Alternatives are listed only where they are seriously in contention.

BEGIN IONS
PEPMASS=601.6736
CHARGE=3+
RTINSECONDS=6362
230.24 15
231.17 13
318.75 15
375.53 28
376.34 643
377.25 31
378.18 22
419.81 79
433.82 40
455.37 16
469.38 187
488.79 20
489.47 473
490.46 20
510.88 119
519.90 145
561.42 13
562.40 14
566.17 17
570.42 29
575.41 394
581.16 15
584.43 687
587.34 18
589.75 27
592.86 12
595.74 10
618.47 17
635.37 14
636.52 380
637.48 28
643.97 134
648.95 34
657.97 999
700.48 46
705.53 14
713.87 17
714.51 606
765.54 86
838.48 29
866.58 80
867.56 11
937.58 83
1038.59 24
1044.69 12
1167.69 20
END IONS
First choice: [TMT6plex]-HVNEEVTEFLK[TMT6plex]
Certainty: 0.99
Other candidates: none
Molecular formula: C76[13C]8H133N17[15N]2O24; Calculated monoisotopic mass: 1801.9980 Da; Mass error: +0.5 ppm; Matched intensity: 91%; Species: Homo sapiens; Neutral mass: 1801.999 Da
Peak annotations:
376.34,y1
489.47,y2
636.52,y3
765.54,y4
866.58,y5
433.82,y5++
838.48,b5
419.81,b5++
937.58,b6
469.38,b6++
1038.59,b7
519.90,b7++
1167.69,b8
584.43,b8++
657.97,b9++
714.51,b10++
510.88,b7-H2O++
575.41,b8-H2O++
648.95,b9-H2O++
377.25,y1 13C
490.46,y2 13C
637.48,y3 13C
867.56,y5 13C

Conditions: The sample comes from Homo sapiens. Conditions of this sample: run type: fraction series; strain: Jurkat; material: cells; health: T-cell acute lymphoblastic leukemia cell line; time: 4 hours; tmt channels: vehicle (DMSO) x3, ALV1 1 µM, ALV2 1 µM; fraction: 21. Protease used: trypsin. Fragmentation by CID; spectra measured on Orbitrap Fusion Lumos. Expect fragment mass errors of up to 0.5 m/z.